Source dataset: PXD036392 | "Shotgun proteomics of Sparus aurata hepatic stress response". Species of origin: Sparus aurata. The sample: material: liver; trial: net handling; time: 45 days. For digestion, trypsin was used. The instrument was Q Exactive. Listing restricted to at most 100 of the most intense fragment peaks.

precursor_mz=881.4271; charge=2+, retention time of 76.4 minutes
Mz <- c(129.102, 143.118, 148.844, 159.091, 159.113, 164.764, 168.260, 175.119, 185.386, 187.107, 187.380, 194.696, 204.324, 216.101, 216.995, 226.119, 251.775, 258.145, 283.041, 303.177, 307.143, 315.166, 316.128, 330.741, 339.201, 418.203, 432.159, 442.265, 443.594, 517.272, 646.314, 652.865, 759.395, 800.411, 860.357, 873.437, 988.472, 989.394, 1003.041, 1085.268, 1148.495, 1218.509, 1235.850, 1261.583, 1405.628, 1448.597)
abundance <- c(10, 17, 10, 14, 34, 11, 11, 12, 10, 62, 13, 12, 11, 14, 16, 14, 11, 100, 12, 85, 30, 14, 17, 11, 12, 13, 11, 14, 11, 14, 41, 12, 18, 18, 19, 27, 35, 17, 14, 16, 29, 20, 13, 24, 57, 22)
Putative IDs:
#1 SVAVGSLC[Carbamidomethyl]DNIEVDQR	0.99
Molecular formula: C71H120N22O28S
Theoretical neutral mass: 1760.8363 Da
Explained intensity: 57%
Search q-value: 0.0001
Assigned peaks: 159.113 a2; 175.119 y1; 187.107 b2; 258.145 b3; 303.177 y2; 315.166 int(AVGS); 339.201 b4-H2O; 418.203 y3; 517.272 y4; 646.314 y5; 759.395 y6; 873.437 y7; 988.472 y8; 1148.495 y9; 1261.583 y10; 1405.628 y12
Looks chimeric with: WETETQEGYDAFC[Carbamidomethyl]K (2+), giving 307.143 y2; 316.128 b2; 860.357 y7; 989.394 y8; 1218.509 y10; 1448.597 y12